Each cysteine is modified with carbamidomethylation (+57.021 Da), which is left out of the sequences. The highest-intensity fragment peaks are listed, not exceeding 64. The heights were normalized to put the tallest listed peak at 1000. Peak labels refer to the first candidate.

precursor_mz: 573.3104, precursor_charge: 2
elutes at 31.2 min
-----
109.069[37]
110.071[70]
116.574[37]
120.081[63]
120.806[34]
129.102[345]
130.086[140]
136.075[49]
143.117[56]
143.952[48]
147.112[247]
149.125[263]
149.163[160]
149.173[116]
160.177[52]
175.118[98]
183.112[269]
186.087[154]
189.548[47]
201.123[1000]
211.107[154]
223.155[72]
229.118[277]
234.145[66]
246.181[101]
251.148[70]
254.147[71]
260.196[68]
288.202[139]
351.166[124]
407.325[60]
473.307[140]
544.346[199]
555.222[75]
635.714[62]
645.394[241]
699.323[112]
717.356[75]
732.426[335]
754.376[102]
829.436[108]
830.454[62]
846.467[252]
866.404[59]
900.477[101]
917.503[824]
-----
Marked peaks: 129.102 = y1-H2O | 130.086 = y1-NH3 | 147.112 = y1 | 186.087 = AN internal | 201.123 = a2 | 211.107 = b2-H2O | 229.118 = b2 | 246.181 = y2 | 473.307 = y4 | 544.346 = y5 | 645.394 = y6 | 732.426 = y7 | 829.436 = y8-NH3 | 846.467 = y8 | 900.477 = y9-NH3 | 917.503 = y9
Top candidate: EVANSTANLVK
Estimated confidence: high
Lower-ranked matches: none
Modifications: none | Molecular formula: C48H84N14O18 | Precursor mass error: -2.2 ppm | Matched intensity: 64% | Observed mass: 1144.606 Da

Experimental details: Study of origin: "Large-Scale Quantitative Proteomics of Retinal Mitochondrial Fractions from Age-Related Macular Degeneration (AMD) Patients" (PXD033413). The sample was sourced from Homo sapiens. Experimental condition: material: retinal pigment epithelium, organelle-enriched fraction; clinical group: no AMD (Minnesota Grading System stage 1). Protease: trypsin. Acquired on Orbitrap Fusion Lumos.